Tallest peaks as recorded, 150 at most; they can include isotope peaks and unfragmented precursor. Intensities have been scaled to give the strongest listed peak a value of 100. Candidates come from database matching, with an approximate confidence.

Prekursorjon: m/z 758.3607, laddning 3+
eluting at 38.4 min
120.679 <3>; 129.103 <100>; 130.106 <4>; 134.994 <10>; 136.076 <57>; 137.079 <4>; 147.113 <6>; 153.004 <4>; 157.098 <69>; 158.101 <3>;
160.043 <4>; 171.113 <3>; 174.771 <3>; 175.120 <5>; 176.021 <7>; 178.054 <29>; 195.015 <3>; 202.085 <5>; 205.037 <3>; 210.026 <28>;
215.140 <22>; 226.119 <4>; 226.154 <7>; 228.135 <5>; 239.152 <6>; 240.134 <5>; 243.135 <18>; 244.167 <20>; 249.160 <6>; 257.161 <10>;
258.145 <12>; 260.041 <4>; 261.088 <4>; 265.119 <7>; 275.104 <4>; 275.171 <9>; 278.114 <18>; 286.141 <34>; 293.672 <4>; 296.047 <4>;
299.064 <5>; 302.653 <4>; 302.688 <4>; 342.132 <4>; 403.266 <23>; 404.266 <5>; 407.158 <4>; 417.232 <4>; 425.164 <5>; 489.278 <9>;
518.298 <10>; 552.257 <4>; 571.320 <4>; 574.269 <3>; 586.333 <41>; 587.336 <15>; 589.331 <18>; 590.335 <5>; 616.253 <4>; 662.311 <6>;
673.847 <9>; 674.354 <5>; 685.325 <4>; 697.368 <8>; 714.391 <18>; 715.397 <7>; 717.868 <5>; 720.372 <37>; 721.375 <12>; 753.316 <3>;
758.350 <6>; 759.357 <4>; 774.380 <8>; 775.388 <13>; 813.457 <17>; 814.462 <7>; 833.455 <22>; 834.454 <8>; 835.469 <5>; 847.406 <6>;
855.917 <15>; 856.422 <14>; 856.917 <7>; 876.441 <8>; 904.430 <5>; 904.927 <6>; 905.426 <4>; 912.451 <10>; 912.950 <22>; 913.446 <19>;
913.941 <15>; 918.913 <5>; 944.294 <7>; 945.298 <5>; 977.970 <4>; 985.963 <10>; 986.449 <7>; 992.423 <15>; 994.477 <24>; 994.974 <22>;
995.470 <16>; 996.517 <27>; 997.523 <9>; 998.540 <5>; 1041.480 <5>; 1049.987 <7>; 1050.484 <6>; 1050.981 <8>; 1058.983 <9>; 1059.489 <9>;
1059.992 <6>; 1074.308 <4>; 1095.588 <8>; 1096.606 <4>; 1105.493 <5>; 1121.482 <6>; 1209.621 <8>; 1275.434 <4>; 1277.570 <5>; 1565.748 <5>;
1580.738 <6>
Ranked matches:
#1 [Carbamyl]-LEYNYNSHNVYIMADKQK | highly likely, 90%
PTMs: carbamylation on the N-terminus; Elemental formula: C100H149N27O32S; Monoisotopic mass: 2272.0583 Da; Share of listed intensity explained: 60%; Bond coverage: 16 of 17; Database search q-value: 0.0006; Taxon: Aequorea victoria
Annotated peaks: a1 at 129.10; a1 M+1 at 130.11; imm Y at 136.08; imm Y M+1 at 137.08; y1 at 147.11; b1 at 157.10; b1 M+1 at 158.10; int NS at 202.09; y2-H2O at 257.16; a2 at 258.15; y2 at 275.17; int YN at 278.11; b2 at 286.14; y3 at 403.27; y3 M+1 at 404.27; int EYN at 407.16; y7++ at 417.23; y4 at 518.30; y5-H2O at 571.32; y5 at 589.33; y5 M+1 at 590.34; y11++ at 673.85; y11++ M+1 at 674.35; y6 at 720.37; y6 M+1 at 721.38; y13++ at 774.38; y7 at 833.46; y7 M+1 at 834.45; y14-NH3++ at 847.41; y14++ at 855.92; y14++ M+1 at 856.42; y14++ M+2 at 856.92; y15-NH3++ at 904.43; y15-NH3++ M+1 at 904.93; y15-NH3++ M+2 at 905.43; y15++ at 912.95; y15++ M+1 at 913.45; y15++ M+2 at 913.94; y16-NH3++ at 985.96; y16++ at 994.48; y16++ M+1 at 994.97; y16++ M+2 at 995.47; y8 at 996.52; y8 M+1 at 997.52; y17-H2O++ at 1049.99; y17-H2O++ M+1 at 1050.48; y17-H2O++ M+2 at 1050.98; y17++ at 1058.98; y17++ M+1 at 1059.49; y17++ M+2 at 1059.99; y9 at 1095.59; y10 at 1209.62; b10 at 1277.57

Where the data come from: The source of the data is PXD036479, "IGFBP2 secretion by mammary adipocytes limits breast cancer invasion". The sample material stems from Homo sapiens. Conditions of this sample: material: conditioned medium; extract: GFP-trap immunoprecipitation after DTBP cross-linking. Proteolysis: trypsin. Instrument: Q Exactive HF; fragmentation: HCD.